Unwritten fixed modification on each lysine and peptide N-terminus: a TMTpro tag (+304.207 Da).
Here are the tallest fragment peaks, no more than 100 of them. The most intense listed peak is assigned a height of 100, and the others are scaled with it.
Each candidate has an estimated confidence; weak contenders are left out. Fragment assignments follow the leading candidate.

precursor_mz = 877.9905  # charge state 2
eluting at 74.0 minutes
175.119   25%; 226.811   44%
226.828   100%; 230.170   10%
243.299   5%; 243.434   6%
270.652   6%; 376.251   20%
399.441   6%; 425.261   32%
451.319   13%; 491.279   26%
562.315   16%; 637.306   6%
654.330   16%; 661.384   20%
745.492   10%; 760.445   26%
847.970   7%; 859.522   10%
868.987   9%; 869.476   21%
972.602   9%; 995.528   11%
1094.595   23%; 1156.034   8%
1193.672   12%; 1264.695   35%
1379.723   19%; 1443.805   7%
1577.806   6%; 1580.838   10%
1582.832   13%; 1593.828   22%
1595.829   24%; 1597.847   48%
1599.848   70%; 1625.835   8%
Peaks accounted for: y11 = 1264.70, y3 = 425.26, b5 = 760.45, b2 = 491.28, y1 = 175.12, y9 = 1094.60, prec-NH3(2+) = 869.48, b1 = 376.25, b4 = 661.38, y12 = 1379.72, y5 = 654.33, b3 = 562.32, y10 = 1193.67, y8 = 995.53, b6 = 859.52, b12 = 1580.84, b7 = 972.60, prec-H2O(2+) = 868.99, b11 = 1443.81, y5-NH3 = 637.31
Sequence: ADAVVVLENDLHR
ID confidence: very high, 99%
Modified residues: only the fixed ones | Monoisotopic mass: 1753.9647 Da | Precursor error: +1.0 ppm | Bond coverage: 11 of 12 | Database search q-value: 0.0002 | Observed mass: 1753.966 Da | Order not shown by the fragments: N9-D10

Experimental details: Enzymatic digestion was performed using trypsin. The instrument used was Orbitrap Fusion Lumos.